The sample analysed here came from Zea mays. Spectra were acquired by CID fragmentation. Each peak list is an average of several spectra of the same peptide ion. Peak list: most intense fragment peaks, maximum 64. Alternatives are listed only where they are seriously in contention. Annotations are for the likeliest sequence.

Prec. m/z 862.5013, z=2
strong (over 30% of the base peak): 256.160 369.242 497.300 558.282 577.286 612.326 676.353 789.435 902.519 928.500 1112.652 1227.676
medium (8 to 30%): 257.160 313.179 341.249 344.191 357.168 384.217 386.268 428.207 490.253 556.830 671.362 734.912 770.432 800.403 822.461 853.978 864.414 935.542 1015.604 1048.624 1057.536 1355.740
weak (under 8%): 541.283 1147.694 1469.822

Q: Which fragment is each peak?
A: 490.253 is y4, 577.286 is y5, 676.353 is y6, 789.435 is y7, 902.519 is y8, 1015.604 is y9, 1112.652 is y10, 556.830 is y10^2, 1227.676 is y11, 1355.740 is y12, 734.912 is y13^2, 770.432 is y14^2, 256.160 is b3, 369.242 is b4, 497.300 is b5, 612.326 is b6, 822.461 is b8, 935.542 is b9, 1048.624 is b10, 1147.694 is b11, 341.249 is a4, 853.978 is parent-NH3^2, 313.179 is int. ALQ, 357.168 is int. LQD, 428.207 is int. ALQD, 257.160 is b3 iso1

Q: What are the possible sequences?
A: ALALQDPILLVSSVER
Assignment confidence: very strong
Could also be: nothing close

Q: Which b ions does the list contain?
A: b3, b4, b5, b6, b8, b9, b10 and b11.